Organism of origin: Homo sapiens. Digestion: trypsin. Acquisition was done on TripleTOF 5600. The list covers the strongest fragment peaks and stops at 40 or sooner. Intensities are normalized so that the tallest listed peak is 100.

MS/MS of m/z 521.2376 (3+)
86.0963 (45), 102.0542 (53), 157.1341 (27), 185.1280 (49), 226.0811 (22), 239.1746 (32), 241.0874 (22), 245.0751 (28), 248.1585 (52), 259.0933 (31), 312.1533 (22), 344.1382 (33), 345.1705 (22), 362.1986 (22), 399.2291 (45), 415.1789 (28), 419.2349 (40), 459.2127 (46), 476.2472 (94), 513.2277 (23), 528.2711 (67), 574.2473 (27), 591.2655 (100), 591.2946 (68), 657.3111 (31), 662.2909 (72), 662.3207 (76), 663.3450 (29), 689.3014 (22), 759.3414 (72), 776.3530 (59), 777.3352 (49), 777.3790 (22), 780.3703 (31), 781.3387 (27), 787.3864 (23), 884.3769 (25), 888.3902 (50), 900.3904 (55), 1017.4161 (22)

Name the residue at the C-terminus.
It is lysine (K).

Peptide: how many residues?
Number of residues: 14.

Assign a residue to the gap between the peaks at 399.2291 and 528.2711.
A residue mass of 129.0426, that of glutamate (E), matches the observed gap of 129.0420.

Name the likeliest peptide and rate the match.
LAVDEEENADNNTK
ID confidence: 99%

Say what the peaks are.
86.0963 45 immonium L/I
102.0542 53 immonium E
157.1341 27 a_2
185.1280 49 b_2
226.0811 22 unknown
239.1746 32 unknown
241.0874 22 unknown
245.0751 28 int(DE)
248.1585 52 y_2
259.0933 31 int(EE)
312.1533 22 unknown
344.1382 33 unknown
345.1705 22 y_3-NH3
362.1986 22 y_3
399.2291 45 b_4
415.1789 28 unknown
419.2349 40 unknown
459.2127 46 y_4-NH3
476.2472 94 y_4
513.2277 23 unknown
528.2711 67 b_5
574.2473 27 y_5-NH3
591.2655 100 y_5
591.2946 68 unknown
657.3111 31 b_6
662.2909 72 unknown
662.3207 76 y_6
663.3450 29 unknown
689.3014 22 y_12++
759.3414 72 y_7-NH3
776.3530 59 y_7
777.3352 49 unknown
777.3790 22 unknown
780.3703 31 unknown
781.3387 27 unknown
787.3864 23 unknown
884.3769 25 unknown
888.3902 50 unknown
900.3904 55 b_8
1017.4161 22 y_9-NH3

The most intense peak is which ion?
The peak at m/z 591.2655 belongs to y_5, i.e. the last 5 residues (DNNTK), charge 1+.

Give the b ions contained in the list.
b2, b4, b5, b6 and b8.